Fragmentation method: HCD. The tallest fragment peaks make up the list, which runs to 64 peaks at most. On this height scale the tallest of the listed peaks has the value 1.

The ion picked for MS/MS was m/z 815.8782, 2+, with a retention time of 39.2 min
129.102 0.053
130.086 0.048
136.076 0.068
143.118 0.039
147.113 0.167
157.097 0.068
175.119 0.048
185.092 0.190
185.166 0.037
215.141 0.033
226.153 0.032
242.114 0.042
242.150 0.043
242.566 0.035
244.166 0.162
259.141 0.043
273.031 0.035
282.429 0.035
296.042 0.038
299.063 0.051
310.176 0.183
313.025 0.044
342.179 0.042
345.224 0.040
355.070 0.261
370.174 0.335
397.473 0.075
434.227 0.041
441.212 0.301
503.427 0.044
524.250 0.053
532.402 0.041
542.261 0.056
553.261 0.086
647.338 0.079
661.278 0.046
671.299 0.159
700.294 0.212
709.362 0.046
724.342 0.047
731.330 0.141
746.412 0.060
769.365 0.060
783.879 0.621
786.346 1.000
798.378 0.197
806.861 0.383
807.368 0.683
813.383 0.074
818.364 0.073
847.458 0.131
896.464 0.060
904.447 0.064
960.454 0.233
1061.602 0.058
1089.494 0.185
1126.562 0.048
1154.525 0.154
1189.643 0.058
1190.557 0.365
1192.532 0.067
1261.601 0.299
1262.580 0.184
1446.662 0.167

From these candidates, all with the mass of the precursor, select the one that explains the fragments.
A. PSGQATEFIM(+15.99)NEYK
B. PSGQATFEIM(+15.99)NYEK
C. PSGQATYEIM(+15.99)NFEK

A - PSGQATEFIM(+15.99)NEYK. Per candidate, the matched b and y ions number 17 for A, 15 for B and 10 for C.

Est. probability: 0.99
Peaks accounted for:
129.102	y1-H2O
130.086	y1-NH3
136.076	immonium Y
147.113	y1
157.097	a2
185.092	b2
242.114	b3
310.176	y2
342.179	a4
370.174	b4
441.212	b5
524.250	b6-H2O
542.261	b6
553.261	y4
671.299	b7
700.294	y5
783.879	parent-CH4SO++
806.861	parent-H2O++
807.368	parent-NH3++
813.383	y6
818.364	b8
960.454	y7
1089.494	y8
1190.557	y9
1192.532	b11
1446.662	y12